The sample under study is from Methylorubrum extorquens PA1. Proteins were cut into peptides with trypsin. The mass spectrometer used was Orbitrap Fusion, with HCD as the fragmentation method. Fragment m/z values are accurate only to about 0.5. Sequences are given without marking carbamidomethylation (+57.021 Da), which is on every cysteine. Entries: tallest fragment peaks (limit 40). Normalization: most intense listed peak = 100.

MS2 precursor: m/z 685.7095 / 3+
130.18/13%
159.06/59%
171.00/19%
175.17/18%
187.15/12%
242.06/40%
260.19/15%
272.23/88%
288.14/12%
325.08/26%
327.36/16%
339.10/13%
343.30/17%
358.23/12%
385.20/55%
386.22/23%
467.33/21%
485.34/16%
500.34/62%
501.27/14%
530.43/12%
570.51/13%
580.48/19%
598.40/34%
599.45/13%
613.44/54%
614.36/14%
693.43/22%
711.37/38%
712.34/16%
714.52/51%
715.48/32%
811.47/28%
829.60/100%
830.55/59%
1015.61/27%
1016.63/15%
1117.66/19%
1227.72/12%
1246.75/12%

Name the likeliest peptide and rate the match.
1. IGALTAALVETWDTLDLPR (confidence 0.99)

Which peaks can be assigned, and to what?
{"imm. W": 159.06, "y1": 175.17, "b3": 242.06, "y2": 272.23, "a4": 327.36, "y3": 385.20, "y4": 500.34, "y4 M+1": 501.27, "b7-H2O": 580.48, "b7": 598.40, "b7 M+1": 599.45, "y5": 613.44, "y5 M+1": 614.36, "b8-H2O": 693.43, "b8": 711.37, "b8 M+1": 712.34, "y6": 714.52, "y7-H2O": 811.47, "y7": 829.60, "y7 M+1": 830.55, "y8": 1015.61, "y8 M+1": 1016.63}